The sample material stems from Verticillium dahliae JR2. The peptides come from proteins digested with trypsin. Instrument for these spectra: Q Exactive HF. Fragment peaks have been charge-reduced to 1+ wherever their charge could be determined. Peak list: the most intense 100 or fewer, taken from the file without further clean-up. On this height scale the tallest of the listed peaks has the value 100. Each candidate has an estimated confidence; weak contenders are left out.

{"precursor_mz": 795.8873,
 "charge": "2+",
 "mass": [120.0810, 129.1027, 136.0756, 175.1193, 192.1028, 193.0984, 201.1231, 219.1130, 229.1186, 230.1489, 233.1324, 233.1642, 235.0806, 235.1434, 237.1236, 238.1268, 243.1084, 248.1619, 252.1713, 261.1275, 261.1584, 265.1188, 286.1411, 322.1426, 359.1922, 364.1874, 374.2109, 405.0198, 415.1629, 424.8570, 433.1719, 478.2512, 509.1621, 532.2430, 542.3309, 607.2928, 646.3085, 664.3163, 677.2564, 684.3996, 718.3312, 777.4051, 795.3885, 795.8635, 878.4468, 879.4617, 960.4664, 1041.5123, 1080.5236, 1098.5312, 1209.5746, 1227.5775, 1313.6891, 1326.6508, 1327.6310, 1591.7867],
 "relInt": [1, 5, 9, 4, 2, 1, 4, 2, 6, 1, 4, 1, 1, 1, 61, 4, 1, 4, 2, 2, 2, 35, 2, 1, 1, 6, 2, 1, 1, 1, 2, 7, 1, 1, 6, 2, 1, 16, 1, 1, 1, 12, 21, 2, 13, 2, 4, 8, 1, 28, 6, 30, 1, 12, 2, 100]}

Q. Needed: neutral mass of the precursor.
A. From (m/z − 1.00728) × 2 we get 1589.760 Da.

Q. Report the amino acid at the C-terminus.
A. It is lysine (K).

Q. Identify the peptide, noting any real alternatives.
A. TYVEGYTLGETETK (90%)

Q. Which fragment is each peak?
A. 237.1236 a2, 265.1188 b2, 1227.5775 y11, 1098.5312 y10, 664.3163 y6, 878.4468 y8, 777.4051 y7, 1326.6508 y12, 136.0756 Y immonium, 1041.5123 y9, 478.2512 y4, 364.1874 b3, 1209.5746 y11-H2O, 229.1186 int(VE), 129.1027 y1-H2O, 201.1231 int(VE-CO), 248.1619 y2, 238.1268 a2 13C, 286.1411 int(VEG), 607.2928 y5, 230.1489 y2-H2O, 646.3085 y6-H2O, 532.2430 b5-H2O, 359.1922 y3-H2O, 1080.5236 y10-H2O, 322.1426 int(GYT)